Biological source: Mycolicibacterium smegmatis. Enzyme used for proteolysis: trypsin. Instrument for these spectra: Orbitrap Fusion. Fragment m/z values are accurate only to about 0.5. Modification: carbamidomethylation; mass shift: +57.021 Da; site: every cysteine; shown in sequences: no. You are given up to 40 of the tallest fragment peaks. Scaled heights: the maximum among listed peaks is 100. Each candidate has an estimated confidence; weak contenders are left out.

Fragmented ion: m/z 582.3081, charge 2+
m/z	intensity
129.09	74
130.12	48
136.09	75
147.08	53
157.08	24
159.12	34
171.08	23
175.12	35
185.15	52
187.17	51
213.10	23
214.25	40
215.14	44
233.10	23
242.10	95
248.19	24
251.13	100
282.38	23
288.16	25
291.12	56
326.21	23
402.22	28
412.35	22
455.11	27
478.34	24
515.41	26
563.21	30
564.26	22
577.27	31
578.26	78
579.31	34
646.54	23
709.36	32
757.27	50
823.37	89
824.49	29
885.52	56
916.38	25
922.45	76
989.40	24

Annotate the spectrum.
b2 or y1-H2O (129.09), y1 (147.08), a3 (214.25), b3 (242.10), y3 (291.12), y8++ (412.35), b5 (455.11), y6 (578.26), y6 iso1 (579.31), y7 (709.36), y8 (823.37), y8 iso1 (824.49), y9 (922.45)

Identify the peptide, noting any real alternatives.
GAIVNMSSISGK
ID confidence: 99%

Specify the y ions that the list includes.
y1, y3, y6, y7, y8 and y9.

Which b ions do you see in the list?
b3 and b5.